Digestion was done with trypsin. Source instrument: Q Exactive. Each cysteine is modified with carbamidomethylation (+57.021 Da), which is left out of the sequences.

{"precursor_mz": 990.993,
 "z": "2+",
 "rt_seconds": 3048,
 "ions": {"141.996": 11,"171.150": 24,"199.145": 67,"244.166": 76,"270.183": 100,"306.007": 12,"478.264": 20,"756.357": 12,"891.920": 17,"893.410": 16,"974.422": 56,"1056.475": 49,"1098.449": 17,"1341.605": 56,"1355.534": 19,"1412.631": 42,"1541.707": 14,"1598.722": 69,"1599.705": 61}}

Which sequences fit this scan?
1) VVAIGEAGLDYHYDYAPK (0.99)

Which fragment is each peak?
244.166 is y2 | 478.264 is y4 | 756.357 is y6 | 893.410 is y7 | 1056.475 is y8 | 1341.605 is y11 | 1412.631 is y12 | 1541.707 is y13 | 1598.722 is y14 | 891.920 is y16++ | 199.145 is b2 | 270.183 is b3 | 171.150 is a2

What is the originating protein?
Hydrolase, TatD family (BruAb1_1002, Q57DD2), residues 87 to 104.

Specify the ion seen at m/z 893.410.
The ion y7 gives the peak at m/z 893.410; it corresponds to the last 7 residues (HYDYAPK), charge 1+.